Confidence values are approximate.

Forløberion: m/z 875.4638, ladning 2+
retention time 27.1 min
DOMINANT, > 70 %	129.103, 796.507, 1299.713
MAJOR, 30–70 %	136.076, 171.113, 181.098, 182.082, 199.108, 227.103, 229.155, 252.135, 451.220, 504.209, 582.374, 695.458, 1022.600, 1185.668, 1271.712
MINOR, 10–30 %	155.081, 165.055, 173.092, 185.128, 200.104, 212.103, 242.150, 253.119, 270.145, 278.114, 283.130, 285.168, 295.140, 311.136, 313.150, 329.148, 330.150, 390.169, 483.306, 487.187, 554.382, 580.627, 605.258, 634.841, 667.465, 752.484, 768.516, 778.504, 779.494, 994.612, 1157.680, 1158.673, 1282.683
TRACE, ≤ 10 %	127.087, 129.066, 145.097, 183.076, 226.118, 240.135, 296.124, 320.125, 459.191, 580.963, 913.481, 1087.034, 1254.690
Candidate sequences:
  GARVVVITPEYNPTAY, 99%
Mods: none; Chemical formula: C80H124N20O24; Error: +1.9 ppm; Intensity explained: 54%; Backbone bonds with an ion: 11 of 15; Precursor neutral mass: 1748.913 Da
Fragment matches: 129.066 = b2, 136.076 = imm Y, 182.082 = y1, 252.135 = int PTA-18, 253.119 = y2, 270.145 = int PTA, 285.168 = b3, 295.140 = int NPT-18, 313.150 = int NPT, 390.169 = int PEY, 451.220 = y4, 483.306 = b5, 504.209 = int PEYN, 554.382 = a6, 582.374 = b6, 667.465 = a7, 695.458 = b7, 768.516 = a8, 796.507 = b8, 994.612 = a10, 1022.600 = b10, 1185.668 = b11, 1271.712 = a12, 1282.683 = b12-17, 1299.713 = b12

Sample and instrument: This sample is of Nitrospira moscoviensis origin. The sample: strain: M-1; genome: NZ_CP011801.1; material: cells; medium: NOB mineral salts medium with nitrite; setting: membrane bioreactor, steady state; extract: membrane protein fraction (DDM solubilised). Digestion of the proteins employed chymotrypsin. The peptides were measured on Q Exactive.